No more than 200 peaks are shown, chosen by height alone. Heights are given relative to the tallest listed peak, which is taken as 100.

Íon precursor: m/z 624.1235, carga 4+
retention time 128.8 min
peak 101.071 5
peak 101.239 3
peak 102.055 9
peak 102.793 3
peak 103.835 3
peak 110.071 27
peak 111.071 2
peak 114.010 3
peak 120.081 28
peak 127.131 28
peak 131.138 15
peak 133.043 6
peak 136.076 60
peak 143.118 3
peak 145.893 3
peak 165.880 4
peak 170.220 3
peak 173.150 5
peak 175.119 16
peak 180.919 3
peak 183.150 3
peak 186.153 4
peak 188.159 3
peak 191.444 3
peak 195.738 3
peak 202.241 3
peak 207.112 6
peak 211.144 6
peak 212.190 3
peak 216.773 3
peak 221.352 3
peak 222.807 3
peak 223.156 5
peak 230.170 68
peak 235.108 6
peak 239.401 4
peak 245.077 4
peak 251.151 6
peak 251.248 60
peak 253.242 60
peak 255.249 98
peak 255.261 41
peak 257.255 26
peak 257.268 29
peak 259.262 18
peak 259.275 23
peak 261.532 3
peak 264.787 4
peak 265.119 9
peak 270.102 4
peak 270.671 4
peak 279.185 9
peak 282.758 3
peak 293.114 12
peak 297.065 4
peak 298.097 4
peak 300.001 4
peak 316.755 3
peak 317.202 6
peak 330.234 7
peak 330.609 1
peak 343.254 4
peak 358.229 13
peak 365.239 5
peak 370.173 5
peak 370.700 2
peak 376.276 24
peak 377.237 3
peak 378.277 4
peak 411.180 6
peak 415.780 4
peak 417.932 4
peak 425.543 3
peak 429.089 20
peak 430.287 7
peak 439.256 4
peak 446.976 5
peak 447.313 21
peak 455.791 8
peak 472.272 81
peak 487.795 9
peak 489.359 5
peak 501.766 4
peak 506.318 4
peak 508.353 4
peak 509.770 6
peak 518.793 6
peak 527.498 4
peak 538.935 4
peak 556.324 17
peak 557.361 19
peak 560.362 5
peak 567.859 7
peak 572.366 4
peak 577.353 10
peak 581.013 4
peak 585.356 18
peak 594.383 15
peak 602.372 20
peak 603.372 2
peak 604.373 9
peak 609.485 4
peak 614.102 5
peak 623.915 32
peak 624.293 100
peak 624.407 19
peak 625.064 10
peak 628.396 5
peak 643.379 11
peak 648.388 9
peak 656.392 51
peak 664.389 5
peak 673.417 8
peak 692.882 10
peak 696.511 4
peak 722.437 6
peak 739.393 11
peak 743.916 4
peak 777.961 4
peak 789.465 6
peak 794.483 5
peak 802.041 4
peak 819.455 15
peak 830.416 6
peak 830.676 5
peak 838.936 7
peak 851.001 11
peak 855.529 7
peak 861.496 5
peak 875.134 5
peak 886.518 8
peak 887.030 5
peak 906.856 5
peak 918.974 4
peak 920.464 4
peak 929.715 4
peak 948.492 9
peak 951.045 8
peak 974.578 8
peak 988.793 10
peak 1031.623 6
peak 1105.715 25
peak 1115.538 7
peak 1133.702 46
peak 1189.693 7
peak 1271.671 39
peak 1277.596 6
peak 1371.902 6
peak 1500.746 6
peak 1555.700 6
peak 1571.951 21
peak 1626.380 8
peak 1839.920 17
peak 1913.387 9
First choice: (tmt)-YLAAQK(tmt)PLLDEAQFAK(tmt)
Probability: 99%
Lower-ranked matches: none found
PTMs: a TMT 6/10/11-plex tag on the N-terminus, a TMT 6/10/11-plex tag on K6 and a TMT 6/10/11-plex tag on K16; Formula: C108[13C]12H192N23[15N]3O30; Calculated mass: 2492.4611 Da; Matched intensity: 23%; Bond coverage: 10 of 15; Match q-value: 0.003; Protein match: Carnitine O-palmitoyltransferase 2, mitochondrial (A0A3Q2CFS4); Position in protein: 74-89; Order not shown by the fragments: Y1-L2, Q5-K6, P7-D10
Interpreted peaks: y1 (376.276), y2 (447.313), y3 (594.383), y4 (722.437), b2 (506.318), b3 (577.353), b4 (648.388), b6 (1133.702), b10 (1571.951), b11(2+) (851.001), b12(2+) (886.518), y2-NH3 (430.287), b10-NH3(2+) (777.961), a1 (365.239), a6 (1105.715), immonium Q (101.071), immonium E (102.055), immonium F (120.081), immonium Y (136.076), cleaved tag (230.170), tag reporter (127.131), tag reporter (131.138)

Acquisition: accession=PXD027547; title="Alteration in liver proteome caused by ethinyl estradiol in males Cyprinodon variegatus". Taxon: Cyprinodon variegatus. Sample details: run type: fraction series; material: liver; sex: male; TMT mix: 5 ethinyl estradiol 100 ng/L pools and 5 solvent control (DMSO) pools; time: 7 days exposure. Digestion was done with trypsin. What were the spectra measured on? LTQ Orbitrap Elite.